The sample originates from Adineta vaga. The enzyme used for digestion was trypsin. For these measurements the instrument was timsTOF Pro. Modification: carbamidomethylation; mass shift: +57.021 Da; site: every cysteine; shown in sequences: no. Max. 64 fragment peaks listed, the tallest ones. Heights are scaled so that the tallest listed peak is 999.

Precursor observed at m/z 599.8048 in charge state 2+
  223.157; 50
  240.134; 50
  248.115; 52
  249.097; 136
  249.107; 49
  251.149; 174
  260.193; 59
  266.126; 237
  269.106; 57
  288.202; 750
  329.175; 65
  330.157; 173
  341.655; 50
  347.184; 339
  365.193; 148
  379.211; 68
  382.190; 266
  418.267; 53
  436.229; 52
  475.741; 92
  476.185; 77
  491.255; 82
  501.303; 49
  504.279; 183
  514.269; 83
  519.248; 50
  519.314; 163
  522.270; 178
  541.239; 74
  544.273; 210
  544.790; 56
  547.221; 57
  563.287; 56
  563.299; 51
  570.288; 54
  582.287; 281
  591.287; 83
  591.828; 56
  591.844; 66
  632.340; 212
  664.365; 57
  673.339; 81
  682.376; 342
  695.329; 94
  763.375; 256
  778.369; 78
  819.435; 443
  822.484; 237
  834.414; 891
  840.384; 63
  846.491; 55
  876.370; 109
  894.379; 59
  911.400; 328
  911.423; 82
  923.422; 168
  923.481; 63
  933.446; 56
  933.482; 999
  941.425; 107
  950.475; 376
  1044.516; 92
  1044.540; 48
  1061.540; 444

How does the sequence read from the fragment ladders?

Since the precursor at m/z 599.8048 has charge 2+, its neutral mass is 1197.595 Da.

y ions, from the C-terminus, starting at water plus a proton (19.018):
y2 288.202: +269.184 = a gap that fits L/I + R (order open)
y4 504.279: +216.077 = a gap that fits D + T, or E + S (order open)
y5 632.340: +128.061 = Q
y6 763.375: +131.035 = M
y7 834.414: +71.039 = A
y8 933.482: +99.068 = V
y9 1061.540: +128.058 = Q
Gap between the last y ion and the whole peptide (MH+): 137.06 = H

b ions, from the N-terminus, starting at a proton (1.007):
b2 266.126: +265.119 = a gap that fits H + Q (order open)
b3 365.193: +99.067 = V
b4 436.229: +71.036 = A
b6 695.329: +259.100 = a gap that fits C(+57.02) + V, or M + Q (order open)
b8 911.400: +216.071 = a gap that fits D + T, or E + S (order open)
Going from the last b ion to the whole peptide (MH+ minus water): 269.19 = a gap that fits L/I + R (order open)

From these steps alone: HQVAMQ[216.071][269.184].

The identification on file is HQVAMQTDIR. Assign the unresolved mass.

TD accounts for the 216.071 gap (calc. 216.075).
IR accounts for the 269.184 gap (calc. 269.185).
The whole peptide comes to 1197.592 Da, against 1197.595 measured.

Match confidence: very strong, 99%
Ion assignments: {"933.48": "y8", "834.41": "y7", "288.20": "y2", "1061.54": "y9", "347.18": "b3-H2O", "911.40": "b8", "382.19": "y6²⁺", "763.38": "y6", "266.13": "b2", "632.34": "y5", "504.28": "y4", "522.27": "y9-H2O²⁺", "365.19": "b3", "249.10": "b2-NH3", "695.33": "b6", "1044.52": "y9-NH3", "591.29": "prec-NH3²⁺", "778.37": "b7-H2O", "894.38": "b8-NH3", "436.23": "b4", "248.12": "b2-H2O"}